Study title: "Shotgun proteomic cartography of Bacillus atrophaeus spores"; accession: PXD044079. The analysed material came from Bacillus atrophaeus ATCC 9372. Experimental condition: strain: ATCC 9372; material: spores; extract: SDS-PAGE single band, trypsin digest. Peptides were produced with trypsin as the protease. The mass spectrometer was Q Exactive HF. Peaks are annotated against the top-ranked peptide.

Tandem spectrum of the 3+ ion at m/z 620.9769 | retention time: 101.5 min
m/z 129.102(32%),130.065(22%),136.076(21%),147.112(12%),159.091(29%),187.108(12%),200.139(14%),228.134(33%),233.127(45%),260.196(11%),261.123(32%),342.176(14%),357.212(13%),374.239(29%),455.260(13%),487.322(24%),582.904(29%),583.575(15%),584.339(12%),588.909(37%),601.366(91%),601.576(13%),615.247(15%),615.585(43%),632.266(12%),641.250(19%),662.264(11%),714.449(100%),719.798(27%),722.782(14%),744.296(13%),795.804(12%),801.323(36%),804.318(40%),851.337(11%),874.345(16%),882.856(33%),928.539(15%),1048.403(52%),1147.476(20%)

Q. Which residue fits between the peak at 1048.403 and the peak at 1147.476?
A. The match is valine (V): gap 99.073, residue mass 99.068.

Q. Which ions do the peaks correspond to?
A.
y1	147.112
y2	260.196
y3	374.239
y4	487.322
y5	601.366
y6	714.449
y8	928.539
b5	632.266
b8	1048.403
b9	1147.476
y1-H2O	129.102
y3-NH3	357.212
y5-NH3	584.339
b5-NH3	615.247
b6-NH3	801.323
internal IN-CO	200.139
internal IN	228.134
internal NIN	342.176
internal ININ	455.260
immonium W	159.091

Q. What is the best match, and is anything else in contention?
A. MKENEWDDVININLK
Estimated confidence: 0.99